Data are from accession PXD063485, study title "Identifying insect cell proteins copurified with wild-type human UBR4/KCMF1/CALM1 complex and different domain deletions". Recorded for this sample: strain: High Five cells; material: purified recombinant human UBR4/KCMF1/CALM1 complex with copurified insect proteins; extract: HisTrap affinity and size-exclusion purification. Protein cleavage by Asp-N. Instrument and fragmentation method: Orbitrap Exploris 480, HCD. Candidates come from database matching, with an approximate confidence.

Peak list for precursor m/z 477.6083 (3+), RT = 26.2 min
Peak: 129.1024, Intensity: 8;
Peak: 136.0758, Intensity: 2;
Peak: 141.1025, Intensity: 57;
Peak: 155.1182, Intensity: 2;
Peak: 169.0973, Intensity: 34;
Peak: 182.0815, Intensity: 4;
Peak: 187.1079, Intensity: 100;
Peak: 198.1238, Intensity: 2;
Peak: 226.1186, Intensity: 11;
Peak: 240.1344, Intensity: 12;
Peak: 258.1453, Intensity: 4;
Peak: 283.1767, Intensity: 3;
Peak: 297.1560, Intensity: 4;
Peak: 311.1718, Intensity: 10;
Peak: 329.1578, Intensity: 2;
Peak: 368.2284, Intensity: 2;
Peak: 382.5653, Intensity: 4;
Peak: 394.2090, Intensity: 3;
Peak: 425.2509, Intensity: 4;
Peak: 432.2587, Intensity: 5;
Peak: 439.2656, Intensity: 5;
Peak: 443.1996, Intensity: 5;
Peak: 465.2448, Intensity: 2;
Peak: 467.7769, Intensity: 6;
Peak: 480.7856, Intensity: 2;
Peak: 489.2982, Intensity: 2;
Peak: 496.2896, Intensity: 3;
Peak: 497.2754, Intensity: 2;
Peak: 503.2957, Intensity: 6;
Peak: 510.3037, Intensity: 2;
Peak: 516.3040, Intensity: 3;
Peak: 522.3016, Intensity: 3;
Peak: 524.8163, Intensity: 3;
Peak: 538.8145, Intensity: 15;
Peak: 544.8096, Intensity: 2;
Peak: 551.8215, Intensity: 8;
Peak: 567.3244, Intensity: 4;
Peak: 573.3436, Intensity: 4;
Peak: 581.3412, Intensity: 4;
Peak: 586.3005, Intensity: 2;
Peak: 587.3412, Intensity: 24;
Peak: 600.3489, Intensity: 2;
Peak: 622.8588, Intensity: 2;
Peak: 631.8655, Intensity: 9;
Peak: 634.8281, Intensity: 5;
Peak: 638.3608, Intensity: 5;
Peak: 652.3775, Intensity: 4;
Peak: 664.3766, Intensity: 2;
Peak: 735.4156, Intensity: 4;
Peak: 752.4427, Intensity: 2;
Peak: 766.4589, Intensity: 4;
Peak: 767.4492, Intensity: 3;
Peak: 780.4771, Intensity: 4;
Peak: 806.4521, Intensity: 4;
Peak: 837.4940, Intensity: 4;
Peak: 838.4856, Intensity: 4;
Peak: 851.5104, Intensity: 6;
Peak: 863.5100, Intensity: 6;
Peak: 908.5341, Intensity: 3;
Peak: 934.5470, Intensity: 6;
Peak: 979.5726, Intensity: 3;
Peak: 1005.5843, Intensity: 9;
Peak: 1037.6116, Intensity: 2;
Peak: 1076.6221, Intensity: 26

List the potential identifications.
APPQAKAAAKPAAAPA 0.99

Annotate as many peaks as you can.
| m/z | ion |
|---|---|
| 187.1079 | y2 |
| 258.1453 | y3 |
| 497.2754 | y6 |
| 767.4492 | y9 |
| 838.4856 | y10 |
| 1037.6116 | y12 |
| 631.8655 | y14(2+) |
| 169.0973 | b2 |
| 394.2090 | b4 |
| 465.2448 | b5 |
| 664.3766 | b7 |
| 735.4156 | b8 |
| 806.4521 | b9 |
| 934.5470 | b10 |
| 467.7769 | b10(2+) |
| 516.3040 | b11(2+) |
| 551.8215 | b12(2+) |
| 587.3412 | b13(2+) |
| 622.8588 | b14(2+) |
| 240.1344 | y3-H2O |
| 311.1718 | y4-H2O |
| 141.1025 | a2 |
| 198.1238 | internal PQ-CO |
| 226.1186 | internal PQ |
| 297.1560 | internal PQA |
| 368.2284 | internal AAKP |
| 425.2509 | internal PQAK |
| 496.2896 | internal PQAKA |
| 522.3016 | internal PPQAK |
| 567.3244 | internal PQAKAA |

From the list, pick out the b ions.
b2, b4, b5, b7, b8, b9, b10, b11, b12, b13 and b14.